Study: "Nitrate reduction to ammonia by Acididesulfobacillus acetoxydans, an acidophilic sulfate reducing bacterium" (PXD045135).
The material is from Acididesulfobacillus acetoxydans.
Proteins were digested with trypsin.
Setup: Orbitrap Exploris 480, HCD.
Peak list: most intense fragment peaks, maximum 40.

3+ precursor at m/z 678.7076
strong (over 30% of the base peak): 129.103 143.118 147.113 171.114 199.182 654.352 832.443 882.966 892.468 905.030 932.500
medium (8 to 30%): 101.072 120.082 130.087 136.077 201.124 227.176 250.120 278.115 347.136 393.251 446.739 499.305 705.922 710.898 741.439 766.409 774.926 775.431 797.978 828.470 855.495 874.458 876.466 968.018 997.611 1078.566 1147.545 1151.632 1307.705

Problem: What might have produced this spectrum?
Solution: VAVTDQLGVTGERVTDFVK (0.99)

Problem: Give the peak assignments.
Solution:
Q immonium	101.072
F immonium	120.082
y1-18	129.103
y1-17	130.087
a2	143.118
y1	147.113
b2	171.114
int(VT)	201.124
y3	393.251
y12^2	654.352
y13^2	710.898
b8-18	766.409
y14^2	774.926
y14^2+i	775.431
y15^2	832.443
y16-17^2	874.458
y16^2	882.966
y17^2	932.500
y18^2	968.018
y12	1307.705

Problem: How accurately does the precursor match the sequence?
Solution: A theoretical m/z of 678.7004 puts the error at +10.6 ppm.

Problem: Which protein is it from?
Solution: Exopolysaccharide biosynthesis protein (DEACI_2536, A0A8S0XC12), residues 122 to 140.